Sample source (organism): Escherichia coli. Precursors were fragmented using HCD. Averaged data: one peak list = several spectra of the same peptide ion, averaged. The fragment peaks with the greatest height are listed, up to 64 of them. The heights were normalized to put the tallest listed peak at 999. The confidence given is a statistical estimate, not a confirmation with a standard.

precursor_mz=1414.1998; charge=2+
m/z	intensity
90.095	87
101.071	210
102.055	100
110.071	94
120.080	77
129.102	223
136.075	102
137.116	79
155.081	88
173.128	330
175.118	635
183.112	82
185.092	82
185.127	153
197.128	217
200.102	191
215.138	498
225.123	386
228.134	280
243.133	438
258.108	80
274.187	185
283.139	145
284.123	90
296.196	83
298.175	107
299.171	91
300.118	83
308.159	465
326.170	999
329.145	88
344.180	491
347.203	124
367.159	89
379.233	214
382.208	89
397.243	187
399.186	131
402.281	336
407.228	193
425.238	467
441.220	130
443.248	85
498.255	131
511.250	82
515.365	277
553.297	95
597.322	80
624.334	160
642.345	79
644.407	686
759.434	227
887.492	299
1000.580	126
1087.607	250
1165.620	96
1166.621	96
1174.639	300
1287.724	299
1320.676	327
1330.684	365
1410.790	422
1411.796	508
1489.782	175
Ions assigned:
  101.071 immonium Q
  102.055 a1
  185.127 y1
  215.138 a2
  225.123 b2-H2O
  243.133 b2
  299.171 internal-VQA
  326.170 b3-H2O
  344.180 b3
  425.238 b4-H2O
  443.248 b4
  553.297 b5-H2O
  624.334 b6-H2O
  642.345 b6
Leading candidate: ELTVQATTGTNSESDLSSIQDEIK(+8.01)SR(+10.01) (low)